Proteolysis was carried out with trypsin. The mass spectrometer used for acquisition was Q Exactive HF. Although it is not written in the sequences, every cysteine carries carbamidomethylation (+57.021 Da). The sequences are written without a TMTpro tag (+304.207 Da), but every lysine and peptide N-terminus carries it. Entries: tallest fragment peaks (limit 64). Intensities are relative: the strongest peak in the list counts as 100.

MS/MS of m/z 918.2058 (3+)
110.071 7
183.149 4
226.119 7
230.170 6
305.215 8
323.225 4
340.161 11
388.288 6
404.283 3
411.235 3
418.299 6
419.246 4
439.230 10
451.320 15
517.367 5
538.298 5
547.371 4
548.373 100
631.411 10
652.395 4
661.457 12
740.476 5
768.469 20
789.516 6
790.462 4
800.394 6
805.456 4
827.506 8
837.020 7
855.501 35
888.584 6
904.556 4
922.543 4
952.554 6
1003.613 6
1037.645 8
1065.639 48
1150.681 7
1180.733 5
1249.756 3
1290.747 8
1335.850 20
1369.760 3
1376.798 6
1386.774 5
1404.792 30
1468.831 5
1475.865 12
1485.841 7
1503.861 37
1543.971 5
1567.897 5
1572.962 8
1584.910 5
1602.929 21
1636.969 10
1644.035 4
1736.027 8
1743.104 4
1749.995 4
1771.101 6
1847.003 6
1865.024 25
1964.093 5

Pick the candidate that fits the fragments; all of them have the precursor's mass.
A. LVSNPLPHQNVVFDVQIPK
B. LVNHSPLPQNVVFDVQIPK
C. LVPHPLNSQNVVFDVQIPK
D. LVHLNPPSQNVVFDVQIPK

Option: B; peptide: LVNHSPLPQNVVFDVQIPK.

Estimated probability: 0.99
Fragment annotation: imm H (110.071), int(PQ) (226.119), intact tag (305.215), int(PQN) (340.161), b1 (418.299), b5-H2O++ (419.246), int(PQNV) (439.230), y1 (451.320), b2 (517.367), int(PQNVV) (538.298), y2 (548.373), b3 (631.411), y3 (661.457), a4 (740.476), b4 (768.469), y4 (789.516), a5 (827.506), b5 (855.501), y5 (888.584), b6 (952.554), y6 (1003.613), a7 (1037.645), b7 (1065.639), y7 (1150.681), y8 (1249.756), b9 (1290.747), parent++ (1376.798), b10-H2O (1386.774), b10 (1404.792), a11 (1475.865), b11-H2O (1485.841), b11 (1503.861), b12-H2O (1584.910), b12 (1602.929), b13 (1749.995), b14-H2O (1847.003), b14 (1865.024), b15 (1964.093)